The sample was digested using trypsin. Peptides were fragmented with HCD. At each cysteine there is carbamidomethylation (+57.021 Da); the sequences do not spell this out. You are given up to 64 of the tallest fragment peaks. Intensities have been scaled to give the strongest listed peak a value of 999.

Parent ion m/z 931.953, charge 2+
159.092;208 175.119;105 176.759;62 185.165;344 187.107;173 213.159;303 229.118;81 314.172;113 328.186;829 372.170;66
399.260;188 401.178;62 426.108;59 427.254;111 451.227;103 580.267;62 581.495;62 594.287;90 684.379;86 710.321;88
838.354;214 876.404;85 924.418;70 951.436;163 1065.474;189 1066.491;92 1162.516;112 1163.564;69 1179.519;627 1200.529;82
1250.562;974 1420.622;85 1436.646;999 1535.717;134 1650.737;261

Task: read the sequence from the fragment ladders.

The precursor, m/z 931.953 with charge state 2+, has neutral mass 1861.891 Da.

y ions read from the C-terminal end; the starting point is water plus a proton (19.018):
y1 175.119: +156.101 = R
y3 451.227: +276.108 = tentatively E + F, order unknown
y4 580.267: +129.040 = E
y6 838.354: +258.087 = a gap consistent with E + E
y7 951.436: +113.082 = L/I
y8 1065.474: +114.038 = N
y9 1179.519: +114.045 = N
y10 1250.562: +71.043 = A
y11 1436.646: +186.084 = W
y12 1535.717: +99.071 = V
y13 1650.737: +115.020 = D
What is left from the last y ion to MH+: 212.16 = tentatively L/I + V, order unknown

We read the b series from the N-terminus, starting from a proton (1.007):
b2 213.159: +212.152 = tentatively L/I + V, order unknown
b3 328.186: +115.027 = D
b4 427.254: +99.068 = V
b6 684.379: +257.125 = tentatively A + W, or E + K, order unknown

Putting the steps together: {212.152}DVWANNL{258.087}E{276.108}R. This is not a full sequence. I and L are not distinguished.

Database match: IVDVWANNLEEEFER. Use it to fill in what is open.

212.152 Da is IV, whose residues add up to 212.152.
258.087 Da is EE, whose residues add up to 258.085.
276.108 Da is FE, whose residues add up to 276.111.
Its calculated mass is 1861.885 Da, and the precursor gives 1861.891.

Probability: 99%
Annotation:
- Imm-W, 159.092
- y1, 175.119
- a2, 185.165
- b2, 213.159
- internal VDV, 314.172
- b3, 328.186
- a4, 399.260
- internal DVW, 401.178
- b4, 427.254
- y3, 451.227
- y4, 580.267
- b6, 684.379
- y11-NH3²⁺, 710.321
- y6, 838.354
- y7, 951.436
- y8, 1065.474
- y9-NH3, 1162.516
- y9, 1179.519
- y10, 1250.562
- y11, 1436.646
- y12, 1535.717
- y13, 1650.737